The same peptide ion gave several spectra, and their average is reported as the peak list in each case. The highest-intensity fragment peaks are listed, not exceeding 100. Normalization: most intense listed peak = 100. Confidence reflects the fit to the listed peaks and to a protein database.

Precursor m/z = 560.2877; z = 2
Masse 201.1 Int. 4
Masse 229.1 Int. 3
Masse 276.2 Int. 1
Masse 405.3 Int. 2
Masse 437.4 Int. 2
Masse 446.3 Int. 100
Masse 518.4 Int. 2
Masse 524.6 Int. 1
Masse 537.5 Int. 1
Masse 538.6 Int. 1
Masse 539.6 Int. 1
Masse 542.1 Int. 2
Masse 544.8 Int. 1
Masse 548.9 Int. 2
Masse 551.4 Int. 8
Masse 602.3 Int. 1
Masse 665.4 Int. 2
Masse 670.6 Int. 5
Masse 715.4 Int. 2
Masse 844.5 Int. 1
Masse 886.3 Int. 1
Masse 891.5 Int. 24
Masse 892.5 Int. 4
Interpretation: DIPEFLETR [99%]
Matched intensity: 87%
Cleavages seen: 5 of 8
Protein match: Uncharacterized protein C31F10.16 (SPBC31F10.16, P87317)
Protein positions: 8-16
Ions assigned: y2 = 276.2, y5 = 665.4, y7 = 891.5, y7++ = 446.3, b2 = 229.1, b5 = 602.3, b6 = 715.4, a2 = 201.1, p-H2O++ = 551.4, y7 13C = 892.5

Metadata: This sample is of Schizosaccharomyces pombe origin. Ion dissociation was performed by CID. MS2 resolution: low (0.5 m/z tolerance).